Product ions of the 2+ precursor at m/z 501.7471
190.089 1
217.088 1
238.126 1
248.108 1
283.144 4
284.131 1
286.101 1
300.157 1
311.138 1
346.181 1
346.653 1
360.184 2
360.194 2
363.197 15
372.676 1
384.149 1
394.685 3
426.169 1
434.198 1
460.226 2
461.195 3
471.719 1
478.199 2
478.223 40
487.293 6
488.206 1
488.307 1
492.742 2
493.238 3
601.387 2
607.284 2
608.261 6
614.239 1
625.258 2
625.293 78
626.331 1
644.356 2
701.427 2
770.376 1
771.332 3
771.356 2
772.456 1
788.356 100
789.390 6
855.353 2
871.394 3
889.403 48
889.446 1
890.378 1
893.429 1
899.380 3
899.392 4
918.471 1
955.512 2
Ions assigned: [(363.197, "y3"), (478.223, "y4"), (625.293, "y5"), (788.356, "y6"), (394.685, "y6++"), (889.403, "y7"), (461.195, "y4-NH3"), (607.284, "y5-H2O"), (608.261, "y5-NH3"), (771.332, "y6-NH3"), (871.394, "y7-H2O"), (360.194, "b3-H2O"), (492.742, "prec-H2O++"), (493.238, "prec-NH3++"), (283.144, "internal YF-CO"), (311.138, "internal YF")]
Proposed peptides:
1) LTYFDTSR, 99%
Mods: none | Molecular formula: C45H67N11O15 | Calculated mass: 1001.4818 Da | Mass error: -2.2 ppm | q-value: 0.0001 | Protein: OAR protein (CCNA_00974, A0A0H3C6X0) | Protein positions: 368-375 | Neutral mass: 1001.480 Da

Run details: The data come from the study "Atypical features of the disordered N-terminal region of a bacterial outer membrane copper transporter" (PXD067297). The sample was sourced from Caulobacter vibrioides NA1000. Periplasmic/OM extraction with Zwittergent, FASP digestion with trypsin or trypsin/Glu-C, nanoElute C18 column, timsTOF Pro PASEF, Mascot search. The protein sample was treated with trypsin for digestion. Spectrometer: timsTOF Pro.